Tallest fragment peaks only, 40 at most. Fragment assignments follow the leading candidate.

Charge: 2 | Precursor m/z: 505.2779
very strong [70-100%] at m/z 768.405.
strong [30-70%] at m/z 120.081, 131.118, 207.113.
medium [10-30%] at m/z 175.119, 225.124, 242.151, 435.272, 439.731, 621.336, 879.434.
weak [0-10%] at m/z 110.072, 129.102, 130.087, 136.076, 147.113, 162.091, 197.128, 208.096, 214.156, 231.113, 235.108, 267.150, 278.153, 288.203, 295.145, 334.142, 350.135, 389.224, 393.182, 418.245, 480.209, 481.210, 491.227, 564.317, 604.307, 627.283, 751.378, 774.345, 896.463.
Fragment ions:
y1	175.12
y2	288.20
y3	435.27
y4	564.32
y5	621.34
y6	768.41
y7	896.46
b2	242.15
y3-NH3	418.25
y5-NH3	604.31
y6-NH3	751.38
y7-NH3	879.43
y7-H2O^2	439.73
b2-NH3	225.12
a2	214.16
int(FGE)	334.14
int(FGEF)	481.21
Imm-F	120.08
Likeliest peptide: LQFGEFIR, 99%
PTMs: none
Elemental formula: C48H72N12O12
Error: +2.0 ppm
Intensity explained: 62%
Bonds covered: 7 of 7
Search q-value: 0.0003
Stretches of unproven order: none
Probably mixed in: SFFFSDMK, 2+, precursor 504.73. Ions: y1 147.11, b2 235.11, y2 278.15, y3 393.18, y4 480.21, y5 627.28, y6 774.35

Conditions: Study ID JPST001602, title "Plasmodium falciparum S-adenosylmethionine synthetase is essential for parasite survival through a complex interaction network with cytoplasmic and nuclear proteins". Proteins were cut into peptides with trypsin. Fragmentation used: HCD.